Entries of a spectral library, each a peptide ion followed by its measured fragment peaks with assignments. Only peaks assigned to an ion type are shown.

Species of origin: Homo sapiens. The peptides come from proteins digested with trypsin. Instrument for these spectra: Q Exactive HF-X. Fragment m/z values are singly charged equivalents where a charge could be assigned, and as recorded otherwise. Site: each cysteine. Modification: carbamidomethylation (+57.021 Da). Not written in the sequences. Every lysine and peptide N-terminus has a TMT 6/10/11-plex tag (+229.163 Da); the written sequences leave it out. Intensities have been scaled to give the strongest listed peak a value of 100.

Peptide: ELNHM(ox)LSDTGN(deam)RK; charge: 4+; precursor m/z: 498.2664
110.071 100 imm. H
230.170 55 cleaved tag
331.217 7 a1
359.212 17 b1
376.276 27 y1
444.301 5 a2
472.297 20 b2
515.351 7 y2-NH3
532.377 47 y2
558.346 12 a3
586.340 92 b3
629.394 7 y3-H2O
647.404 15 y3
687.399 7 y4-NH3
695.404 31 a4
704.425 6 y4
706.372 30 b4-NH3
723.399 54 b4
805.473 63 y5
806.436 15 b5-CH4SO
853.408 3 b5-NH3
870.434 10 b5
920.499 11 y6
1007.531 38 y7
1120.618 57 y8
1203.654 44 y9-CH4SO
1267.653 6 y9
1340.709 4 y10-CH4SO
P(correct): 0.99

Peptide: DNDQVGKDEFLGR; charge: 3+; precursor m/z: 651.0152
101.071 4 imm. Q
112.087 4 imm. R-NH3
120.081 12 imm. F
158.092 6 y1-NH3
175.119 23 y1
215.114 3 y2-NH3
230.170 51 cleaved tag
232.140 3 y2
345.197 5 b1
492.292 5 y4
574.267 21 b3
621.335 15 y5
702.324 6 b4
1249.711 6 y9
1330.699 12 b8
1360.749 4 y10-NH3
1377.770 15 y10
1431.746 6 a9
1459.744 14 b9
1578.815 3 a10
1606.822 12 b10
1951.027 100 precursor
P(correct): 0.99

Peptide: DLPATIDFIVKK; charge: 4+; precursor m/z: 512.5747
120.081 49 imm. F
230.170 29 cleaved tag
345.197 12 b1
376.276 100 y1
430.286 13 a2
458.281 29 b2
555.333 7 b3
598.377 3 a4
626.371 19 b4
699.423 3 a5
709.408 12 b5-H2O
727.419 13 b5
733.533 10 y2
832.602 27 y3
945.686 16 y4
955.530 4 b7
1092.754 28 y5
1207.781 37 y6
1320.865 5 y7
P(correct): 0.99

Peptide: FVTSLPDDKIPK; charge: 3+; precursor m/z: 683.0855
120.081 9 imm. F
230.170 100 cleaved tag
349.244 9 a1
376.276 30 y1
377.239 21 b1
448.313 4 a2
473.329 51 y2
476.307 15 b2
577.355 8 b3
586.415 4 y3
646.378 5 b4-H2O
664.387 15 b4
759.462 4 b5-H2O
777.472 14 b5
798.457 4 int(PDDKI)
943.670 28 y4
1058.700 20 y5
1104.578 9 b8
1270.778 22 y7
1461.840 15 b9
1571.943 7 y10
1671.013 4 y11
2047.244 68 precursor
P(correct): 0.99